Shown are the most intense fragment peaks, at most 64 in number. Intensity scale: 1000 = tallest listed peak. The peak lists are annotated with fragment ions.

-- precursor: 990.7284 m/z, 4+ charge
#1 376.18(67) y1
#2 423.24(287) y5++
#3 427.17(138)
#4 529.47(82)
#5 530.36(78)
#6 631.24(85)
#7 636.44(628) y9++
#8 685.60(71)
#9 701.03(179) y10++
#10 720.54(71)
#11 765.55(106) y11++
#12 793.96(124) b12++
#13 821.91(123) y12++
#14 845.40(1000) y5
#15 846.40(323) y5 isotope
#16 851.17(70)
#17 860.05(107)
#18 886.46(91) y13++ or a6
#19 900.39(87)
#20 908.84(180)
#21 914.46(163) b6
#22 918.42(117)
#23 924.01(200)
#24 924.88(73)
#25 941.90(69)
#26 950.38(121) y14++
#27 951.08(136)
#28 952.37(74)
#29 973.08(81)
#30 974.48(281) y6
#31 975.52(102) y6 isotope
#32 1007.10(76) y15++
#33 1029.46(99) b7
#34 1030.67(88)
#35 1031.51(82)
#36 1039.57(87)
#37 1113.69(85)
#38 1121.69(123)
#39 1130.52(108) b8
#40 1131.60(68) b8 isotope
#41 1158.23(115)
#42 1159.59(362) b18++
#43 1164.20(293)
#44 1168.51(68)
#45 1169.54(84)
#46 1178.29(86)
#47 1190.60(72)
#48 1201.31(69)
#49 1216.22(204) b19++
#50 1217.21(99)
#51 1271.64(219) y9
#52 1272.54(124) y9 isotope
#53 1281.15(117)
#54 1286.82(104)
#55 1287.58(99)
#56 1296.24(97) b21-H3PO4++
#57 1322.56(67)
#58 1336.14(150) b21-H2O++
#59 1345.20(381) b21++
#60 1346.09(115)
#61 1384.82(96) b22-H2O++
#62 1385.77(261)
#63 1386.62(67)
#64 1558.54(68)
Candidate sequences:
1. (tmt)-ETINNLDTSSS(ph)DFTILQEIEEPSLEPENEK(tmt)	0.30
2. (tmt)-ETINNLDTS(ph)SSDFTILQEIEEPSLEPENEK(tmt)	0.25
3. (tmt)-ETINNLDTSS(ph)SDFTILQEIEEPSLEPENEK(tmt)	0.25
4. (tmt)-ETINNLDTSSSDFT(ph)ILQEIEEPSLEPENEK(tmt)	0.10
From protein: Scaffold attachment factor B1 (SAFB, Q15424)
Protein positions: 187-216
Protein's organism: Homo sapiens
Neutral mass: 3958.884 Da

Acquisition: Sample origin: Homo sapiens. Sample conditions: material: liver biopsy; clinical group: chronic hepatitis C virus infection; treatment: before and after direct-acting antiviral therapy mixed in TMT plex. Spectra were acquired on Orbitrap Fusion. Low-resolution MS/MS; allow 0.5 m/z on fragment masses.